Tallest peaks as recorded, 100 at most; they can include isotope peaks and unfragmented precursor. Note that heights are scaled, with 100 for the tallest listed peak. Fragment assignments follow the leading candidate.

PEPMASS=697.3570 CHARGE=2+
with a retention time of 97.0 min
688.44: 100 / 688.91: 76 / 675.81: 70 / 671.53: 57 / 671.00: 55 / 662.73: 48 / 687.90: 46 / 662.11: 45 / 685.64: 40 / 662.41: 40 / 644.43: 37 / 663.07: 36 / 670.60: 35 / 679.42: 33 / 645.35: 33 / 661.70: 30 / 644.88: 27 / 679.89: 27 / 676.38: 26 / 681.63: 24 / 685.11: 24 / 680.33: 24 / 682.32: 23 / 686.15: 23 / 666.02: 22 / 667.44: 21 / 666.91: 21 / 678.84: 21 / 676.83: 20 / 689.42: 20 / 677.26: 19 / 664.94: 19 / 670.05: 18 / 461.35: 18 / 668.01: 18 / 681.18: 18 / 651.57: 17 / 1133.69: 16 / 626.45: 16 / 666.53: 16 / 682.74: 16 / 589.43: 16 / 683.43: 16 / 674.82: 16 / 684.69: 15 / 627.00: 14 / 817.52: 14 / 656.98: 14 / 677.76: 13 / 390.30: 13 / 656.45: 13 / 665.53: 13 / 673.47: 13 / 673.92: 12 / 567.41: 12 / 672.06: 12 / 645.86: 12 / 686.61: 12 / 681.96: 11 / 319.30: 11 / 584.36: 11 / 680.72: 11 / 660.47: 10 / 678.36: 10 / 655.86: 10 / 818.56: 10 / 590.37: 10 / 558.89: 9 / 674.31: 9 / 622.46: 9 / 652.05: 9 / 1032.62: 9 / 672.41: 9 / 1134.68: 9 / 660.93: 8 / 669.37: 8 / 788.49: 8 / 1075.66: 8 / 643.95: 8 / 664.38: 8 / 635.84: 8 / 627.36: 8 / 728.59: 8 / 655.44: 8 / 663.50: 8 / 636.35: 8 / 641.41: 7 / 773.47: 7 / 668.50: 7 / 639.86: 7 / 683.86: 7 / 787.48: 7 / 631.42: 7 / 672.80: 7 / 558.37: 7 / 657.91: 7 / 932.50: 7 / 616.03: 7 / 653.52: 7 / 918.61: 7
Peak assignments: none
Proposed peptide: no confident match
Neutral mass: 1392.699 Da

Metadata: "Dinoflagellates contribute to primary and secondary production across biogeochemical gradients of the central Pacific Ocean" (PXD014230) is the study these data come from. Sample conditions: organism: marine plankton community; material: particulate biomass on filter; setting: 300 m depth; station: 5. Peptides were generated by digestion with trypsin. Acquired on Orbitrap Fusion. Fragments were measured at unit resolution, so match them within 0.5 m/z.